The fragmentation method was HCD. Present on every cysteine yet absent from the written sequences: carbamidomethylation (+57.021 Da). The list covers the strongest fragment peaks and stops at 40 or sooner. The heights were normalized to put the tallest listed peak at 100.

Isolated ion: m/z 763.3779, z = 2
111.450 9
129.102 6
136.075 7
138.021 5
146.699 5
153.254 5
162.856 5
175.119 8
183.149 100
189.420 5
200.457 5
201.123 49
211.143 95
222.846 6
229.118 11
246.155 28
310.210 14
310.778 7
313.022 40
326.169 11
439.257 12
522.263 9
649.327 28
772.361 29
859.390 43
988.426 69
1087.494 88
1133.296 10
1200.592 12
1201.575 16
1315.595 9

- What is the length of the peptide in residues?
  13 amino acid residues.

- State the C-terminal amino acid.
  Arginine (R)

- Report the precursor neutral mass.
  1524.741 Da [(m/z − 1.00728) × 2].

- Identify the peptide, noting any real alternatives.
  DIPLVESYSFEAR - 99%

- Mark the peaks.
  136.075 is imm(Y), 175.119 is y1, 183.149 is int(IP-CO), 201.123 is a2, 211.143 is int(IP), 229.118 is b2, 246.155 is y2, 310.210 is int(PLV), 326.169 is b3, 439.257 is b4, 522.263 is y4, 649.327 is y11++, 772.361 is y6, 859.390 is y7, 988.426 is y8, 1087.494 is y9, 1200.592 is y10